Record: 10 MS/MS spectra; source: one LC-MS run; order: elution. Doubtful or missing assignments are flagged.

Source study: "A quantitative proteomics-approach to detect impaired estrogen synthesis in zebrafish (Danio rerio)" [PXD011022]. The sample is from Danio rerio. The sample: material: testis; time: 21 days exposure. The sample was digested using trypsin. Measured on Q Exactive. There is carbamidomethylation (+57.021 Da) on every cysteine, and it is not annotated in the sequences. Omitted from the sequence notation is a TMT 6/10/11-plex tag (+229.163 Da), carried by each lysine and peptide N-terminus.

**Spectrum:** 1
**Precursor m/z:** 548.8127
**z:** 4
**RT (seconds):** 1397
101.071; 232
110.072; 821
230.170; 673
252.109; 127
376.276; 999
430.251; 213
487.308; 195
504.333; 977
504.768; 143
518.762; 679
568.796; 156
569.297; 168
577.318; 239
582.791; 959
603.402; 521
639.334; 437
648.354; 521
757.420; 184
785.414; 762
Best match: EAFAHHNQLALQVQK (firm)
Theoretical neutral mass: 2191.2268 Da
Fragment assignments:
y1 +K 376.276
y2 +Q 504.333
y3 +V 603.402
b2 +EA 430.251
b3 +F 577.318
b4 +A 648.354
b5 +H 785.414
b7^2+ +HN 518.762
b8^2+ +Q 582.791
b9^2+ +L 639.334
y2-17 487.308
a5 757.420
HN internal 252.109
imm. Q 101.071
imm. H 110.072
cleaved tag 230.170

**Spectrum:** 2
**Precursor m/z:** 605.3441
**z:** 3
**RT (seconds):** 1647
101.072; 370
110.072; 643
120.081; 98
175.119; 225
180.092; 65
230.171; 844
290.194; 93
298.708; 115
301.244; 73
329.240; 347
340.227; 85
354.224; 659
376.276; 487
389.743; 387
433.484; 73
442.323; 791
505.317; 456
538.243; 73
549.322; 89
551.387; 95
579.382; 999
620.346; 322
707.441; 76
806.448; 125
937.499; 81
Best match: VLHQAVMSVDEK (firm)
Theoretical neutral mass: 1813.0173 Da
Fragment assignments:
y1 +K 376.276
y2 +E 505.317
y3 +D 620.346
y5 +SV 806.448
b1 +V 329.240
b2 +L 442.323
b3 +H 579.382
b3^2+ 290.194
b4 +Q 707.441
b4^2+ 354.224
b5^2+ +A 389.743
a1 301.244
a3 551.387
imm. Q 101.072
imm. H 110.072
cleaved tag 230.171

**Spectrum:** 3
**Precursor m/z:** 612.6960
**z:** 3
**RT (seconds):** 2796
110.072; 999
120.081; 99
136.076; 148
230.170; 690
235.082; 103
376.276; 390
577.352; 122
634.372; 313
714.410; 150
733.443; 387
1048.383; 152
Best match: YIQVIYLHSNK (firm)
Theoretical neutral mass: 1835.0711 Da
Fragment assignments:
y1 +K 376.276
y3 +SN 577.352
y4 +H 714.410
b3 +YIQ 634.372
b4 +V 733.443
imm. H 110.072
imm. Y 136.076
cleaved tag 230.170

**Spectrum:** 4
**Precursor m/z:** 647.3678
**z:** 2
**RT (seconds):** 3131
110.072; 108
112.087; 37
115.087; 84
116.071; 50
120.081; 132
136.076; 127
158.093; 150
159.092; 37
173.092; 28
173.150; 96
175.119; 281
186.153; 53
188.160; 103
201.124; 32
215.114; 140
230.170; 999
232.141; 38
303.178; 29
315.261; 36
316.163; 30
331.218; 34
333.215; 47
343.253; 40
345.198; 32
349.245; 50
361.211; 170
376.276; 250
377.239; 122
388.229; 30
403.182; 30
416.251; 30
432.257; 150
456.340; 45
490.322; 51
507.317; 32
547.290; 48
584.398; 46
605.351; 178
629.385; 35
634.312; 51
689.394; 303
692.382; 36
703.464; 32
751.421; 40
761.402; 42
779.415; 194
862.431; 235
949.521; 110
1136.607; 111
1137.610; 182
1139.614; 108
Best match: FLDSSIGIGR (firm)
Theoretical neutral mass: 1292.7291 Da
Fragment assignments:
y1 +R 175.119
y2 +G 232.141
y7 689.394
y7^2+ 345.198
b1 +F 377.239
b2 +L 490.322
b3 +D 605.351
b4 +S 692.382
b5 +S 779.415
b7 +IG 949.521
y1-17 158.093
y2-17 215.114
b5-18 761.402
a1 349.245
a5 751.421
LDSS internal 403.182
imm. R-17 112.087
imm. F 120.081
cleaved tag 230.170

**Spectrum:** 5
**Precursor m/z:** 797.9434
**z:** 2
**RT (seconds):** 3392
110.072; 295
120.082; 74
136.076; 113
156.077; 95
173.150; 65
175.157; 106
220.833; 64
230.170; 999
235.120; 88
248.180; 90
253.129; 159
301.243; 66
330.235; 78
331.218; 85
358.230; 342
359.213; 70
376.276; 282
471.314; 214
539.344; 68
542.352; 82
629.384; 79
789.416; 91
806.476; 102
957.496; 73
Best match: QLASCPFWK (firm)
Theoretical neutral mass: 1593.8743 Da
Fragment assignments:
y1 +K 376.276
y4 +PFW 806.476
b1 +Q 358.230
b2 +L 471.314
b3 +A 542.352
b4 +S 629.384
b5 +C 789.416
a1 330.235
imm. F 120.082
cleaved tag 230.170

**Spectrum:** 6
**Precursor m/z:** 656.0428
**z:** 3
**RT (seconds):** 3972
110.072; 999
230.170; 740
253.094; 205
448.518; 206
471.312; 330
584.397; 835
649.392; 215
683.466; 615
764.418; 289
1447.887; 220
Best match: LGALVPDGIHDMAAK (good)
Theoretical neutral mass: 1965.1123 Da
Fragment assignments:
y4 649.392
y5 +D 764.418
b3 +LGA 471.312
b4 +L 584.397
b5 +V 683.466
HD internal 253.094
imm. H 110.072
cleaved tag 230.170

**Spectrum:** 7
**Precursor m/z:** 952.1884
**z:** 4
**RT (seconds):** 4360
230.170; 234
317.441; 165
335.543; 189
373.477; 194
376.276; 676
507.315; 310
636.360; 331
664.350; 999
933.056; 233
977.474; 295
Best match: AAYEPTDEECEWKQDEEEELTEEMK (tentative)
Fragment assignments:
y1 +K 376.276
y2 +M 507.315
y3 +E 636.360
b4 664.350
b7 +PTD 977.474
cleaved tag 230.170

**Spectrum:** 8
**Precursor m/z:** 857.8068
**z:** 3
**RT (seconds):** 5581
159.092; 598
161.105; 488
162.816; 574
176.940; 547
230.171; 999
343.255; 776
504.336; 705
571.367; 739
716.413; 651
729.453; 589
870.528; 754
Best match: LVEWLVAQCGSAVGRPDAGK (good)
Theoretical neutral mass: 2570.4045 Da
Fragment assignments:
y3 +AGK 504.336
y5 +PD 716.413
b1 +L 343.255
b3 +VE 571.367
b5 +WL 870.528
imm. W 159.092
cleaved tag 230.171

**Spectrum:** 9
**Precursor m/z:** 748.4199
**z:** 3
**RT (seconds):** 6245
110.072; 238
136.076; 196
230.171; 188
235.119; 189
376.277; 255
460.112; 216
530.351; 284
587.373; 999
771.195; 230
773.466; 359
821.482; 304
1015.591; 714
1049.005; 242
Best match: TELSLLEMYIPHGPGK (good)
Theoretical neutral mass: 2242.2437 Da
Fragment assignments:
y1 +K 376.277
y3 +PG 530.351
y4 +G 587.373
y6 +PH 821.482
b5 773.466
b7 +LE 1015.591
PH internal 235.119
imm. H 110.072
imm. Y 136.076
cleaved tag 230.171

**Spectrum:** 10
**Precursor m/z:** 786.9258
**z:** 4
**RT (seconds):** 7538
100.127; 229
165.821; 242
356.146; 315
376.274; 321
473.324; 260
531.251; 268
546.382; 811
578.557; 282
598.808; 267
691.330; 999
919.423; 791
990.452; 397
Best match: TDMGGPMAPLSPEESISSVLSVIAGLK (tentative)
Fragment assignments:
y1 +K 376.274
y3 +GL 546.382
b5 691.330
b7 +PM 919.423
b8 +A 990.452
PEE internal 356.146